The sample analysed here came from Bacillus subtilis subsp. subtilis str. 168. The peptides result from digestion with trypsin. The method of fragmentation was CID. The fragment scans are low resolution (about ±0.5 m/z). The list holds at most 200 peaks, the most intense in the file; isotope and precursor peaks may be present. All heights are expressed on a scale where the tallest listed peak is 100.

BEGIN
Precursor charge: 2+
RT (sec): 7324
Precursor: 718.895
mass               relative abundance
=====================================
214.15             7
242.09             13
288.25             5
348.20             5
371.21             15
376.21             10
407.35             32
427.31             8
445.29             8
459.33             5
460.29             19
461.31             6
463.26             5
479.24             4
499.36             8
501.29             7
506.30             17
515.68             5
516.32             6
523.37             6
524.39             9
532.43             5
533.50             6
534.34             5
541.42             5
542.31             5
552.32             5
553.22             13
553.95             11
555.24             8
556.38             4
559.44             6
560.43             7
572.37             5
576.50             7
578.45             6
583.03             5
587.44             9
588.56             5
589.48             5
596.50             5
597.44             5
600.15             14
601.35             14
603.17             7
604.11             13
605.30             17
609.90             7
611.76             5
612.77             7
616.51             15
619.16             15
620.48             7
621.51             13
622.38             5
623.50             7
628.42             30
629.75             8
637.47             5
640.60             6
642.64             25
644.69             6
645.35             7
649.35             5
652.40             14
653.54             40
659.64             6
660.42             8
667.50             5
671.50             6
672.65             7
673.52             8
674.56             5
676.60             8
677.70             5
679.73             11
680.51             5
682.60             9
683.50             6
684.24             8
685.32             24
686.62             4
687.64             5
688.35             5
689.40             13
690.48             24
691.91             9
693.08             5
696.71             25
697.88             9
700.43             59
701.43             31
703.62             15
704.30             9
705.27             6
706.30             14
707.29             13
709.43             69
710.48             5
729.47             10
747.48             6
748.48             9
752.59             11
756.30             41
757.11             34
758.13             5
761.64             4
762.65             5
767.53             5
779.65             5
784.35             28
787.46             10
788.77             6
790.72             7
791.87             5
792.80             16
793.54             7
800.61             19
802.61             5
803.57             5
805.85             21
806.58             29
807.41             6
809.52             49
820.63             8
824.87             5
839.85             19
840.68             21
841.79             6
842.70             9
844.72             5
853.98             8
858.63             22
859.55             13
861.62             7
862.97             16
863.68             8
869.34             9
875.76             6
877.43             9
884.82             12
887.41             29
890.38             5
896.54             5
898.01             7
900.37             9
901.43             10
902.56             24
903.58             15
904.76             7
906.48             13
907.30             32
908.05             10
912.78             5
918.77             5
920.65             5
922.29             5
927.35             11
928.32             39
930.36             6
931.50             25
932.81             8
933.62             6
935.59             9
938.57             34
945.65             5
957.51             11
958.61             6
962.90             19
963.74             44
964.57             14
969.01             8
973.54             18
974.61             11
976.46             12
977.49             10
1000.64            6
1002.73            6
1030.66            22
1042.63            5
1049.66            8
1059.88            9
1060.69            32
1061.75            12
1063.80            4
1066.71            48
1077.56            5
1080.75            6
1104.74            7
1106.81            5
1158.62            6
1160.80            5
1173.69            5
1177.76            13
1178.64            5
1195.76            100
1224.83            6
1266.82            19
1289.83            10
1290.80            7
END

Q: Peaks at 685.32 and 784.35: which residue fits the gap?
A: Taking the difference yields 99.03, in agreement with valine (V), residue mass 99.07.

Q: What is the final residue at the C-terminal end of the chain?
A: Lysine, K.

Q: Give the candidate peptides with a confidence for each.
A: [Carbamidomethyl]-IAEQEGVFVFLK
Reliability: fairly high, 90%
Next best: none in contention

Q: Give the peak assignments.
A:
m/z 214.15: a2
m/z 242.09: b2
m/z 371.21: b3
m/z 407.35: y3
m/z 499.36: b4
m/z 506.30: y4
m/z 628.42: b5
m/z 653.54: y5
m/z 685.32: b6
m/z 709.43: precursor-H2O 2+
m/z 752.59: y6
m/z 784.35: b7
m/z 809.52: y7
m/z 931.50: b8
m/z 938.57: y8
m/z 1030.66: b9
m/z 1066.71: y9
m/z 1177.76: b10 or y10-H2O
m/z 1195.76: y10
m/z 1266.82: y11